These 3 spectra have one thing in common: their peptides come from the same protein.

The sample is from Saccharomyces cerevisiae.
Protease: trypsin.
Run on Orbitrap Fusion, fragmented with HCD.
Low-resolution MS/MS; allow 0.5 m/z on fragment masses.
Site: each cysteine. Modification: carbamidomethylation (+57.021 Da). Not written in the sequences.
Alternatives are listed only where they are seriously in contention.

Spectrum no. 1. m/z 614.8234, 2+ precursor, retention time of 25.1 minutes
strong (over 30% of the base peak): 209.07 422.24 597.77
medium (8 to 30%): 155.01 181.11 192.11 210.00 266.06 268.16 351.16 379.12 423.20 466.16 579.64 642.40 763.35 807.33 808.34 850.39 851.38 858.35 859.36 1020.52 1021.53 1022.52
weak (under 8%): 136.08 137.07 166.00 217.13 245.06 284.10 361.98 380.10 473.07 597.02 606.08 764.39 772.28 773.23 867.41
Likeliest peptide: AHGLSPEDPGLK(+8) (prob. 0.99)
Assigned peaks:
* 137.07 = y1-H2O
* 155.01 = y1
* 181.11 = a2
* 209.07 = b2
* 266.06 = b3
* 268.16 = y2
* 351.16 = a4
* 379.12 = b4
* 422.24 = y4
* 423.20 = y4 isotope
* 466.16 = b5
* 763.35 = y7
* 807.33 = b8
* 850.39 = y8
* 1020.52 = y10

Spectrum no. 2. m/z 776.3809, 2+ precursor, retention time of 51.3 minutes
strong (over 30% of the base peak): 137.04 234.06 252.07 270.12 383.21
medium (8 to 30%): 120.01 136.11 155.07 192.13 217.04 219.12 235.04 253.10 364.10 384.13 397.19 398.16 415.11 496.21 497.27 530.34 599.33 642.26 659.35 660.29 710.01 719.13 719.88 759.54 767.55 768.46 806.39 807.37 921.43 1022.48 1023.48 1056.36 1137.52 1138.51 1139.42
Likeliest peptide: DK(+8)YDTDFYILDK(+8) (prob. 0.99)
Assigned peaks:
* 120.01 = immonium F
* 136.11 = immonium Y
* 137.04 = y1-H2O
* 155.07 = y1
* 234.06 = b2-H2O
* 252.07 = b2
* 270.12 = y2
* 383.21 = y3
* 384.13 = y3 isotope
* 397.19 = b3-H2O
* 415.11 = b3
* 496.21 = y4
* 659.35 = y5
* 710.01 = y11-H2O++
* 767.55 = precursor-H2O++
* 806.39 = y6
* 921.43 = y7
* 1022.48 = y8
* 1056.36 = b8
* 1137.52 = y9

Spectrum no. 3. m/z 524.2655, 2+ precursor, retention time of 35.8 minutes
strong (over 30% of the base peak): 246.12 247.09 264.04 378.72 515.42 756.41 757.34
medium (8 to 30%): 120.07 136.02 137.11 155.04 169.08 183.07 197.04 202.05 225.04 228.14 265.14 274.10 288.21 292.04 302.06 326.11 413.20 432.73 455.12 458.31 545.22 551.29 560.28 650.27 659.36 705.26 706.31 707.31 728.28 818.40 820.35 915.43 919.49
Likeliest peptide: QYPVEEFK(+8) (prob. 0.99)
Assigned peaks:
* 120.07 = immonium F
* 136.02 = immonium Y
* 137.11 = y1-H2O
* 155.04 = y1
* 264.04 = a2
* 274.10 = b2-H2O
* 292.04 = b2
* 302.06 = y2
* 378.72 = y6++
* 413.20 = y3-H2O
* 515.42 = precursor-H2O++
* 560.28 = y4
* 659.36 = y5
* 728.28 = b6-H2O
* 756.41 = y6
* 757.34 = y6 isotope
* 919.49 = y7

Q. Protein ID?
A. Aspartate--tRNA ligase, cytoplasmic (DPS1, P04802).

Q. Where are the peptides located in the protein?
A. QYPVEEFK (383-390), DKYDTDFYILDK (436-447), AHGLSPEDPGLK (498-509).

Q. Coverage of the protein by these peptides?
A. That is 32 of 557 residues, so 6%.